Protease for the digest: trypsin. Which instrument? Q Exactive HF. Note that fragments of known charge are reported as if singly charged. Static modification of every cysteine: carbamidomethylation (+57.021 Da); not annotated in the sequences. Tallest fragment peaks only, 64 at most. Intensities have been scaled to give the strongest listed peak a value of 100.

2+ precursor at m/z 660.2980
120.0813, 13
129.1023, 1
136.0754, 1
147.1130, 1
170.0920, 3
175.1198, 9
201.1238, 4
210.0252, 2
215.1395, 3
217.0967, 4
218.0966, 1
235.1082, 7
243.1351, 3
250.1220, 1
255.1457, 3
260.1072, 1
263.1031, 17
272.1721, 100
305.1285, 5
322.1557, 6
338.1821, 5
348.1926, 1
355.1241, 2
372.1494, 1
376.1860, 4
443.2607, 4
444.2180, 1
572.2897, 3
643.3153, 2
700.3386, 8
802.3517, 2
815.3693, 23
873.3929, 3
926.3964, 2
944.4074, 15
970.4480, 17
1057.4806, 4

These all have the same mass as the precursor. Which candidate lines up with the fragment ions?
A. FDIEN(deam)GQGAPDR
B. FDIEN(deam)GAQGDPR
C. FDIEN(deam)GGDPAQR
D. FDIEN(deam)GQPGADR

FDIEN(deam)GAQGDPR, choice B. Matched b and y ions: 9 for A, 12 for B, 9 for C and 9 for D.

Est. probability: 99%
Matched peaks: 175.1198 (y1) | 272.1721 (y2) | 444.2180 (y4) | 572.2897 (y5) | 643.3153 (y6) | 322.1557 (y6++) | 700.3386 (y7) | 815.3693 (y8) | 944.4074 (y9) | 1057.4806 (y10) | 263.1031 (b2) | 376.1860 (b3) | 255.1457 (y2-NH3) | 926.3964 (y9-H2O) | 235.1082 (a2) | 348.1926 (a3) | 215.1395 (IE-CO internal) | 243.1351 (IE internal) | 372.1494 (N(deam)GAQ internal) | 120.0813 (imm(F))